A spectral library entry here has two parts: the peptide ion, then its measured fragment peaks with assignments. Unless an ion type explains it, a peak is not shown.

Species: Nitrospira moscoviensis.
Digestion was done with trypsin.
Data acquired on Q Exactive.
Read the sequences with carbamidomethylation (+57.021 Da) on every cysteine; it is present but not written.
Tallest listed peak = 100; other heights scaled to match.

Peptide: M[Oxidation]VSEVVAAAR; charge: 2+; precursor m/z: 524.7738
175.118 ... 36 [y1] / 183.111 ... 14 [b2-64] / 219.115 ... 100 [a2] / 247.110 ... 17 [b2] / 388.224 ... 22 [y4] / 487.296 ... 30 [y5] / 715.400 ... 33 [y7] / 802.432 ... 68 [y8]
P(correct): 99%